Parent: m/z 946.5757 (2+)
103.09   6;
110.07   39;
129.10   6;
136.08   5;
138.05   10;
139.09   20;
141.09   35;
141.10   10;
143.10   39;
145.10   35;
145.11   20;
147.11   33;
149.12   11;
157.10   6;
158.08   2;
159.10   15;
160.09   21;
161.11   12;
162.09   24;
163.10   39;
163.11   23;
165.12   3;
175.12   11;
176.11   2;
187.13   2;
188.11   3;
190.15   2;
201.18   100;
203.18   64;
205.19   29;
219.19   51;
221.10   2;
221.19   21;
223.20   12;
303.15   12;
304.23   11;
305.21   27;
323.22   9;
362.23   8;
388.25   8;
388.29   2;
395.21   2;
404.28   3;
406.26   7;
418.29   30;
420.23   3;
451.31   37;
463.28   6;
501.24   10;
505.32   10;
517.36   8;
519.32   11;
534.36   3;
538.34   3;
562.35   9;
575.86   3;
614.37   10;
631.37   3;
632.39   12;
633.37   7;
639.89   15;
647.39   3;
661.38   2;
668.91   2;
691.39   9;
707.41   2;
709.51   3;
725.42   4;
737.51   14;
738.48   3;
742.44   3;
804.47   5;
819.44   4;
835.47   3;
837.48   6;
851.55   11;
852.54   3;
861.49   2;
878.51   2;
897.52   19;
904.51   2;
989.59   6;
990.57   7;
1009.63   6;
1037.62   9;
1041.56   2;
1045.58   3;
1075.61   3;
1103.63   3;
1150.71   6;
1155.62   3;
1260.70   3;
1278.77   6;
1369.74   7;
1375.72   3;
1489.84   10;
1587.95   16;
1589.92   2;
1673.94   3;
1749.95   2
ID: (+304.21)-K(+304.21)NWIQYK(+304.21) (confidence 0.90)
Modified residues: an iTRAQ 8-plex tag on the N-terminus, an iTRAQ 8-plex tag on K1 and an iTRAQ 8-plex tag on K7
Elemental formula: C68[13C]21H142N21[15N]3O20
Theoretical neutral mass: 1891.1448 Da
Mass error: -4.2 ppm
Matched intensity: 13%
Bond coverage: 6 of 6
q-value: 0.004
Source protein: Fibrinogen gamma chain (FGG, P02679)
Position in protein: 232-238
Observed mass: 1891.137 Da
Matched peaks: 136.08 is imm(Y); 305.21 is whole tag; 451.31 is y1; 575.86 is b4^2; 614.37 is y2; 631.37 is b5-NH3^2; 639.89 is b5^2; 709.51 is a1; 737.51 is b1; 742.44 is y3; 851.55 is b2; 1009.63 is a3; 1037.62 is b3; 1150.71 is b4; 1155.62 is y6; 1278.77 is b5

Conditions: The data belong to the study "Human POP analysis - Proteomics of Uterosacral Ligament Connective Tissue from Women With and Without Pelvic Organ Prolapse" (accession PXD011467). Sampled organism(s): Homo sapiens. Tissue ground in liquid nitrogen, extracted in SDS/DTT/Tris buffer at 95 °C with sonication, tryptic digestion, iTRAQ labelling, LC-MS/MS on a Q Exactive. Sample details: material: uterosacral ligament connective tissue. For digestion, trypsin was used. The instrument was Q Exactive.